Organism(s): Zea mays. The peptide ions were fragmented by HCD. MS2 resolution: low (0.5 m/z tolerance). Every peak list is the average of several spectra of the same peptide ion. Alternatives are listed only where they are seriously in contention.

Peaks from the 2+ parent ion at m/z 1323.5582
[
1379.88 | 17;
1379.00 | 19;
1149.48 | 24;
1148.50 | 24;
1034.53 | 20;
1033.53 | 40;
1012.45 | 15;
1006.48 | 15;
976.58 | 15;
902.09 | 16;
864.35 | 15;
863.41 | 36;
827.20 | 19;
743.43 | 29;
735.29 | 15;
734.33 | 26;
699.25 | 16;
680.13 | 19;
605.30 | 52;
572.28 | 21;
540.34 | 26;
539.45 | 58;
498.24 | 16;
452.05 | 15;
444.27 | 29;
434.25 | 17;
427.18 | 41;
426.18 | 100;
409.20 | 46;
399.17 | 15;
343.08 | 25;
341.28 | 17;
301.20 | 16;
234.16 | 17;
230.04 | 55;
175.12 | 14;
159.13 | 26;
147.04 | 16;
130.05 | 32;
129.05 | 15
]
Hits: {"DNLTLWTADS(+79.97)ATEDGIEEGNEASK": "tentative, 45%", "DNLTLWT(+79.97)ADSATEDGIEEGNEASK": "tentative, 40%", "DNLTLWTADSAT(+79.97)EDGIEEGNEASK": "doubtful, 15%"}
The peaks do not settle the modification site.
Labelled peaks, taking the likeliest candidate: 147.04 [y1] | 234.16 [y2] | 434.25 [y4] | 605.30 [y6] | 734.33 [y7] | 863.41 [y8] | 976.58 [y9] | 1033.53 [y10] | 1148.50 [y11] | 902.09 [y17 2+] | 230.04 [b2] | 343.08 [b3] | 444.27 [b4] | 743.43 [b6] | 129.05 [y1-H2O] | 426.18 [b4-H2O] | 539.45 [b5-H2O] | 1012.45 [b9-H2O] | 159.13 [imm(W)] | 735.29 [y7 isotope] | 864.35 [y8 isotope] | 1034.53 [y10 isotope]